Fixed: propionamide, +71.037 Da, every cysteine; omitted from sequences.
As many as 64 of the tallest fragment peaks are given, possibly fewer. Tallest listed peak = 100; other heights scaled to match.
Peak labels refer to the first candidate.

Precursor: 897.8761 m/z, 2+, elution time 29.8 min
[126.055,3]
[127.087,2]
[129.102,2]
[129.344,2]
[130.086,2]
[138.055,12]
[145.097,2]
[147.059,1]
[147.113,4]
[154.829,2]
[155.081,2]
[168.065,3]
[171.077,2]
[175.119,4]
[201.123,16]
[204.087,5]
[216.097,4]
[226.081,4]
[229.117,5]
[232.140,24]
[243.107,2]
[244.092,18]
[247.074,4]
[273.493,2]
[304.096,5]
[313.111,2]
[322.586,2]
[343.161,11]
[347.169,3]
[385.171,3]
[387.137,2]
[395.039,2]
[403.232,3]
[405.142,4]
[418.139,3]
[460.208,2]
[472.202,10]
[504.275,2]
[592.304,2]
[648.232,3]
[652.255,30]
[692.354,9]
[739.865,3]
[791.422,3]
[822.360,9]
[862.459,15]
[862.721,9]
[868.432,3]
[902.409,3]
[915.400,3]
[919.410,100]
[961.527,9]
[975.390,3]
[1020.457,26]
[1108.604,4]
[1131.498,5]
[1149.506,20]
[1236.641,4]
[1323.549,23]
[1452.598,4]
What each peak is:
m/z 175.119: y1 +R
m/z 232.140: y2 +G
m/z 347.169: y3 +N(+0.98)
m/z 652.255: y5 +CM
m/z 822.360: y7 +GI
m/z 919.410: y8 +P
m/z 460.208: y8^2
m/z 1020.457: y9 +T
m/z 1149.506: y10 +E
m/z 1323.549: y11 +C
m/z 1452.598: y12 +E
m/z 229.117: b2 +DI
m/z 343.161: b3 +N
m/z 472.202: b4 +E
m/z 1131.498: y10-H2O
m/z 201.123: a2
m/z 127.087: int(PG-CO)
m/z 155.081: int(PG)
m/z 216.097: int(NE-CO)
m/z 226.081: int(NE-H2O)
m/z 244.092: int(NE)
m/z 247.074: int(MN(+0.98))
m/z 304.096: int(EC)
m/z 385.171: int(ETPG)
m/z 405.142: int(CET)
m/z 418.139: int(NEC)
Call: DINECETPGICMN(+0.98)GR - 99%
Chemical formula: C70H115N21O28S3 | Monoisotopic mass: 1793.7383 Da | Share of listed intensity explained: 73% | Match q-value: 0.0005 | Source protein: Fibrillin-1 (FBN1, P35555) | Protein positions: 613-627 | Taxon: Homo sapiens | Precursor neutral mass: 1793.738 Da

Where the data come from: Sample from Homo sapiens. The sample: material: brain tissue, Brodmann area 39; extract: sarkosyl-insoluble fraction; clinical group: progressive supranuclear palsy. Protein cleavage by trypsin. MS/MS on Q Exactive HF, fragmentation by HCD.